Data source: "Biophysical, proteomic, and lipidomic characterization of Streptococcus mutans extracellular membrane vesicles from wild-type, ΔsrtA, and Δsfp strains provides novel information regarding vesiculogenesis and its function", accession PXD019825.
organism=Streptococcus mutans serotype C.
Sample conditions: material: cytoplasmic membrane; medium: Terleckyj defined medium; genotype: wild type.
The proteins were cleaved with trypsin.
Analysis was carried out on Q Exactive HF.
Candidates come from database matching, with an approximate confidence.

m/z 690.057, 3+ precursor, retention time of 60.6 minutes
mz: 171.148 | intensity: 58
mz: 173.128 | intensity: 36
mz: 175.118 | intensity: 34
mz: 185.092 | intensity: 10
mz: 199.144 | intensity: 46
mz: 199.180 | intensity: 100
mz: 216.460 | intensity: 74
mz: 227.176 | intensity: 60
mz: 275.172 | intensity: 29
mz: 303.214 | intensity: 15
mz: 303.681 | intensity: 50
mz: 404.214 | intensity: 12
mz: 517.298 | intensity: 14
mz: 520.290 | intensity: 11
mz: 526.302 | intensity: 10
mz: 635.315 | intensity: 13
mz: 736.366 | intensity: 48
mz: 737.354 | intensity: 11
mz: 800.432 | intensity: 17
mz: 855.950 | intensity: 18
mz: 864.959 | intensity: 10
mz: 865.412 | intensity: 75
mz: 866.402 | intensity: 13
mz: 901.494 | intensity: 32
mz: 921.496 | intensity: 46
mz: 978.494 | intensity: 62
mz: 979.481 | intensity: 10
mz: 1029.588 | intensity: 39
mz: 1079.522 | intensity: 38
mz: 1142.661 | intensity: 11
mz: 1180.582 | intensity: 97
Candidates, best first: {"IIIEGGNTQLKGEVVIEGAK": "90%"}
Chemical formula: C91H158N24O30 | Calculated monoisotopic mass: 2067.1576 Da | Matched intensity: 35% | Backbone bonds with an ion: 9 of 19 | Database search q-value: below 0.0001 | Taxon: Streptococcus mutans | Measured neutral mass: 2067.149 Da | Stretches of unproven order: G5-Q9, G12-V15, G18-K20
Ion assignments:
a2+	199.180
b2+	227.176
y3+	275.172
y4+	404.214
y5+	517.298
y16++	800.432
y17-H2O++	855.950
y17++	864.959
y9+	901.494
y18++	921.496
y10+	1029.588
y11+	1142.661
Likely interfering peptide: VVTTLETDTMLR [z=2] - y1+ 175.118, b2+ 199.144, y4+ 520.290, y5+ 635.315, y6+ 736.366, y8+ 978.494, y10+ 1180.582